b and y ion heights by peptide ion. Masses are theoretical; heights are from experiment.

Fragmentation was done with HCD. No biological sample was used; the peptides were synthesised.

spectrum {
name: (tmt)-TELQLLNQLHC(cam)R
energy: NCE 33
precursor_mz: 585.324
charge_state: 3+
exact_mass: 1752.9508
Product m/z      I(rel)  annotation
    701.403       1.000          b4
    827.394       0.630          y6
    814.487       0.590          b5
    472.209       0.460          y3
    573.345       0.450          b3
    460.260       0.310          b2
    713.351       0.230          y5
    335.150       0.220          y2
    940.478       0.190          y7
    414.201       0.150        y6++
    470.743       0.120        y7++
    236.608       0.110        y3++
    927.571       0.110          b6
    175.119       0.080          y1
   1053.562       0.070          y8
    293.150       0.040        y4++
    527.285       0.040        y8++
   1041.614       0.040          b7
    710.411       0.030       b10++
    331.218       0.020          b1
    357.179       0.020        y5++
   1169.673       0.020          b8
   1282.757       0.020          b9
}

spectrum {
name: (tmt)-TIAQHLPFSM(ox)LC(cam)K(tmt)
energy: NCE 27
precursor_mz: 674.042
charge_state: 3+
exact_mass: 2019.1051
Product m/z      I(rel)  annotation
    390.732       1.000        b5++
    564.293       0.833        y7++
    447.274       0.667        b6++
    643.398       0.233          b4
    893.541       0.200          b6
   1127.579       0.200          y7
    780.457       0.167          b5
    536.306       0.133          y2
    620.835       0.133        y8++
    376.276       0.067          y1
    569.335       0.067        b8++
    649.390       0.067          y3
    883.458       0.067          y5
    686.368       0.033       b10++
    742.910       0.033       b11++
}

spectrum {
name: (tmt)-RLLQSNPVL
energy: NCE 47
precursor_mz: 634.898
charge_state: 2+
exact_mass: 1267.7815
Product m/z      I(rel)  annotation
    471.290       1.000        b6++
    941.573       0.630          b6
    414.269       0.400        b5++
    370.753       0.300        b4++
    386.271       0.260          b1
    612.439       0.210          b3
    519.817       0.200        b7++
    827.530       0.170          b5
    740.498       0.140          b4
    231.170       0.120          y2
    328.223       0.080          y3
    499.355       0.080          b2
    132.102       0.050          y1
    883.525       0.030          y8
    569.351       0.010        b8++
}

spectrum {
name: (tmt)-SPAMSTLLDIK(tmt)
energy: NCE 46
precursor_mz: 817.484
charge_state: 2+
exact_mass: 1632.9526
Product m/z      I(rel)  annotation
    317.202       1.000          b1
    489.360       0.880          y2
    376.276       0.790          y1
    485.292       0.640          b3
    616.333       0.330          b4
    703.365       0.290          b5
    804.412       0.240          b6
    604.387       0.220          y3
    717.471       0.130          y4
    917.496       0.080          b7
   1145.607       0.070          b9
    830.555       0.050          y5
    414.255       0.040          b2
    931.603       0.030          y6
   1018.635       0.030          y7
    659.386       0.020       y10++
   1149.675       0.020          y8
   1030.580       0.010          b8
}

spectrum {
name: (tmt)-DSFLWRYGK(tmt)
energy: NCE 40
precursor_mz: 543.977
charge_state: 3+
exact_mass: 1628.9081
Product m/z      I(rel)  annotation
    579.298       1.000          b3
    692.382       0.950          b4
    596.361       0.910          y3
    433.297       0.710          y2
    643.366       0.650        y8++
    432.229       0.410          b2
    345.197       0.360          b1
    376.276       0.190          y1
    517.785       0.170        b6++
    878.461       0.150          b5
    469.774       0.070        y5++
    599.850       0.070        y7++
    376.734       0.060        y4++
    526.316       0.050        y6++
    627.827       0.030        b8++
    938.541       0.030          y5
    298.684       0.020        y3++
   1051.625       0.010          y6
}